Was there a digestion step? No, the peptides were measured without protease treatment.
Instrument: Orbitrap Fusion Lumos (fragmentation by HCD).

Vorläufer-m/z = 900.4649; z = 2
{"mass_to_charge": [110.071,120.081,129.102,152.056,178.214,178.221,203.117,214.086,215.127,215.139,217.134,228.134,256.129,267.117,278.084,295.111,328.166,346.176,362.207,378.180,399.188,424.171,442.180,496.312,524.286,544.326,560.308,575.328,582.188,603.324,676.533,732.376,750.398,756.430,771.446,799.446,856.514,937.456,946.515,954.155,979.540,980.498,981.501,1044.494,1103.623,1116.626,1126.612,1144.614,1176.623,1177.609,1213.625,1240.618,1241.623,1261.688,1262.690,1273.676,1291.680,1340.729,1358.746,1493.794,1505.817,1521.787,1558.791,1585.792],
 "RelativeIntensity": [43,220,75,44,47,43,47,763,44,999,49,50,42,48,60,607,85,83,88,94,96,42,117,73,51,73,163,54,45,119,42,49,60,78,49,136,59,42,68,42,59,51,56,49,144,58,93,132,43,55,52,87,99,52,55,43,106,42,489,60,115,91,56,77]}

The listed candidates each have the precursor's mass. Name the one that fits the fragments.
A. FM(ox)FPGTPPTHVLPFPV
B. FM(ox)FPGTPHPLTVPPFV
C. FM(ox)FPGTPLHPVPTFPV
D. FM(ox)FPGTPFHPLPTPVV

Answer: C

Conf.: 99%
Peak labels: 215.139 = y2+, 362.207 = y3+, 560.308 = y5+, 756.430 = y7+, 1103.623 = y10+, 1261.688 = y12+, 1358.746 = y13+, 1505.817 = y14+, 295.111 = b2+, 442.180 = b3+, 1044.494 = b9+, 1240.618 = b11+, 1585.792 = b14+, 1340.729 = y13-H2O+, 378.180 = b3-CH4SO+, 424.171 = b3-H2O+, 980.498 = b9-CH4SO+, 1176.623 = b11-CH4SO+, 1273.676 = b12-CH4SO+, 1521.787 = b14-CH4SO+, 267.117 = a2+, 256.129 = internal-PGT, 328.166 = internal-PTF-H2O, 346.176 = internal-PTF, 544.326 = internal-PLHPV, 603.324 = internal-PGTPLH, 110.071 = imm(H), 120.081 = imm(F), 981.501 = b9-CH4SO+ 13C, 1241.623 = b11+ 13C, 1262.690 = y12+ 13C